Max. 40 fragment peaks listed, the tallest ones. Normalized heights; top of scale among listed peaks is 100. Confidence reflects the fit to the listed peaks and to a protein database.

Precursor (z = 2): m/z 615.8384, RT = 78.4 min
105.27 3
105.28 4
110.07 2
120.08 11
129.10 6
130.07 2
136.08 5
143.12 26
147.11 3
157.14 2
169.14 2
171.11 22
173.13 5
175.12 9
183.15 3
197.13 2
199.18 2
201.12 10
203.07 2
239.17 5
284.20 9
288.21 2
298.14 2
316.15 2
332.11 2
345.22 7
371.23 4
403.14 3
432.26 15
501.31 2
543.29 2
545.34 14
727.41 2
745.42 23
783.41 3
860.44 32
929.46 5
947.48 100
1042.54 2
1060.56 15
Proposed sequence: GLISDEALSGLR
Est. probability: 0.99
Chemical formula: C52H91N15O19
Monoisotopic mass: 1229.6616 Da
Intensity explained: 83%
Cleavages seen: 9 of 11
Measured neutral mass: 1229.662 Da
Ion assignments: 143.12 a2, 171.11 b2, 173.13 internal-IS-CO, 175.12 y1, 201.12 internal-IS, 203.07 internal-SD, 284.20 b3, 288.21 y2, 332.11 internal-SDE, 345.22 y3, 371.23 b4, 403.14 internal-SDEA, 432.26 y4, 545.34 y5, 727.41 y7-H2O, 745.42 y7, 860.44 y8, 929.46 y9-H2O, 947.48 y9, 1042.54 y10-H2O, 1060.56 y10

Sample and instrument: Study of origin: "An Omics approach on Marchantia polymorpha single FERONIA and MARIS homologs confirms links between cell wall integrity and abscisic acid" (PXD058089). Source species: Marchantia polymorpha. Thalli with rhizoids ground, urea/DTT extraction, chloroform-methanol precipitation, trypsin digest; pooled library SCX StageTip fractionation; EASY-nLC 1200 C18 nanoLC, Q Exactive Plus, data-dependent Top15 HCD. Sample conditions: run type: fraction series; material: thallus with rhizoids; pooled conditions: Tak-1, Tak-2, Mpfer-1, Mpmri-1; extract: strong cation exchange fractionation; fraction: SCX fraction 8. The proteins had been digested by trypsin. How were the spectra acquired? On Q Exactive Plus, using HCD.